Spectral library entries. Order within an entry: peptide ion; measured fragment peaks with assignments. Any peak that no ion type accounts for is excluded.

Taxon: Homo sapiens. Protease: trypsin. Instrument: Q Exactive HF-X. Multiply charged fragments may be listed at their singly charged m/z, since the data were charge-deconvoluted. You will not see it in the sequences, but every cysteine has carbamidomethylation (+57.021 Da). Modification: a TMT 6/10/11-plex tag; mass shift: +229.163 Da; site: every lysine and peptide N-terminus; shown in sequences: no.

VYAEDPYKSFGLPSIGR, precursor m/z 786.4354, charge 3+
102.0552  5% [imm(E)] / 112.0872  4% [imm(R-NH3)] / 120.0812  16% [imm(F)] / 136.0762  17% [imm(Y)] / 158.0929  5% [y1-NH3] / 167.0821  4% [PS-H2O internal]
175.1196  22% [y1] / 185.0927  6% [PS internal] / 207.1136  3% [YA-CO internal] / 215.1145  4% [y2-NH3] / 230.1711  100% [whole tag] / 232.1413  5% [y2]
235.1086  4% [YA internal] / 301.2448  23% [a1] / 329.2399  33% [b1] / 492.3036  13% [b2] / 512.2839  6% [y5-NH3] / 529.3110  15% [y5]
563.3413  8% [b3] / 618.3833  4% [PYK internal] / 664.3894  3% [a4] / 692.3849  10% [b4] / 699.4187  5% [y7] / 807.4117  52% [b5]
846.4874  5% [y8] / 933.5181  12% [y9] / 1290.7773  7% [y10] / 1424.7881  5% [b8] / 1453.8416  3% [y11] / 1533.8777  3% [y12-NH3]
1550.8956  92% [y12] / 1658.8890  3% [b10] / 1715.9122  11% [b11] / 2029.0643  6% [y16] / 2357.2971  26% [precursor]
How sure: 99%

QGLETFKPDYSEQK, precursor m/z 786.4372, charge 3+
101.0712  3% [imm(Q)] / 102.0551  3% [imm(E)] / 120.0810  4% [imm(F)] / 136.0761  6% [imm(Y)] / 230.1709  100% [whole tag] / 330.2347  10% [a1]
358.2297  15% [b1] / 376.2767  20% [y1] / 415.2513  8% [b2] / 500.3412  4% [a3] / 504.3356  11% [y2] / 528.3355  7% [b3]
629.3858  2% [a4] / 633.3785  4% [y3] / 657.3791  11% [b4] / 720.4117  8% [y4] / 758.4274  7% [b5] / 877.4992  2% [a6]
883.4756  24% [y5] / 905.4887  3% [b6] / 1095.5551  32% [y7] / 1234.7594  12% [a7] / 1262.7548  26% [b7] / 1452.8105  3% [y8]
1474.8353  35% [b9] / 1599.8855  3% [y9] / 1700.9315  7% [y10] / 1853.9740  4% [b12] / 1983.0413  4% [y13-NH3] / 2000.0724  12% [y13]
2357.3020  89% [precursor]
How sure: 99%

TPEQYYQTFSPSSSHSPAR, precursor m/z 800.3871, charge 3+
101.0711  11% [imm(Q)] / 110.0714  6% [imm(H)] / 120.0810  19% [imm(F)] / 136.0761  100% [imm(Y)] / 157.0975  4% [SP-CO internal] / 175.1194  8% [y1]
185.0925  6% [SP internal] / 212.1037  8% [QT-H2O internal] / 221.1290  4% [TF-CO internal] / 225.0989  3% [SH internal] / 227.1032  2% [PE internal] / 230.1143  3% [QT internal]
230.1708  16% [whole tag] / 249.1240  3% [TF internal] / 292.1299  10% [QY internal] / 303.2238  3% [a1] / 326.1831  3% [y3-NH3] / 331.2186  24% [b1]
343.2096  10% [y3] / 355.1618  6% [PEQ internal] / 430.2417  11% [y4] / 496.2155  3% [PSSSH internal] / 518.2253  3% [PEQY internal] / 529.3188  4% [a3]
557.3146  26% [b3] / 567.3013  9% [y5] / 583.2482  5% [QYYQ internal] / 654.3334  7% [y6] / 657.3793  8% [a4] / 685.3737  75% [b4]
741.3660  10% [y7] / 810.3875  3% [y8-H2O] / 820.4423  14% [a5] / 828.3978  14% [y8] / 831.4141  2% [b5-NH3] / 848.4376  69% [b5]
907.4355  9% [y9-H2O] / 925.4510  68% [y9] / 983.5067  6% [a6] / 995.4637  3% [y10-NH3] / 1011.5013  11% [b6] / 1012.4863  41% [y10]
1139.5603  8% [b7] / 1159.5518  21% [y11] / 1222.5973  8% [b8-H2O] / 1240.6060  5% [b8] / 1242.5854  3% [y12-H2O] / 1260.5988  18% [y12]
1370.6469  3% [b9-NH3] / 1388.6581  7% [y13]
How sure: 99%

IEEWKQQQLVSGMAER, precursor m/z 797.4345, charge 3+
101.0711  4% [imm(Q)] / 112.0871  3% [imm(R-NH3)] / 158.0928  5% [y1-NH3] / 175.1194  37% [y1] / 230.1709  58% [whole tag] / 287.1358  3% [y2-NH3]
315.2602  11% [a1] / 343.2552  12% [b1] / 358.1728  3% [y3-NH3] / 472.2982  12% [b2] / 563.2618  4% [y5] / 601.3414  14% [b3]
650.2944  13% [y6] / 749.3627  10% [y7] / 787.4217  4% [b4] / 862.4469  10% [y8] / 990.5023  3% [y9] / 991.5073  4% [y9 iso1]
1116.6844  5% [a5] / 1144.6803  20% [b5] / 1244.7432  6% [a6] / 1246.6198  9% [y11] / 1272.7391  11% [b6] / 1372.8032  7% [a7]
1400.7979  13% [b7] / 1500.8621  8% [a8] / 1528.8575  28% [b8] / 1603.8816  5% [y12] / 1613.9478  4% [a9] / 1641.9426  15% [b9]
1741.0100  8% [b10] / 1828.0371  4% [b11] / 1867.0496  4% [b12-H2O] / 1919.0048  5% [y14] / 2048.0491  10% [y15] / 2390.2964  100% [precursor]
How sure: 99%

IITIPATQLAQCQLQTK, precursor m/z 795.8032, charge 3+
101.0712  17% [imm(Q)] / 133.0434  12% [imm(C(cam))] / 230.1710  100% [whole tag] / 252.1353  37% [PAT-H2O internal] / 270.1459  12% [PAT internal] / 343.2554  14% [b1]
376.2769  42% [y1] / 398.2046  14% [PATQ internal] / 456.3397  13% [b2] / 477.3249  37% [y2] / 539.3773  11% [b3-H2O] / 557.3879  48% [b3]
588.3556  8% [y3-NH3] / 605.3840  30% [y3] / 652.4616  21% [b4-H2O] / 670.4725  90% [b4] / 718.4688  17% [y4] / 767.5262  7% [b5]
838.5629  17% [b6] / 939.6122  11% [b7] / 1006.5590  10% [y6] / 1049.6587  8% [b8-H2O] / 1067.6709  7% [b8]
How sure: 99%

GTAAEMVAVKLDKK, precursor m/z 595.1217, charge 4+
102.0552  3% [imm(E)] / 104.0530  5% [imm(M)] / 230.1709  39% [whole tag] / 287.1924  2% [b1] / 376.2768  10% [y1] / 388.2407  3% [b2]
459.2775  5% [b3] / 530.3154  6% [b4] / 631.3629  2% [a5] / 659.3583  20% [b5] / 733.5353  17% [y2] / 790.3990  11% [b6]
848.5635  3% [y3] / 889.4670  2% [b7] / 960.5054  4% [b8] / 961.6483  4% [y4] / 1318.9050  5% [y5] / 1416.8344  3% [b10]
1417.9751  9% [y6] / 1489.0126  16% [y7] / 1588.0806  4% [y8] / 1644.9445  7% [b12] / 1719.1215  7% [y9] / 2377.4736  100% [precursor]
How sure: 99%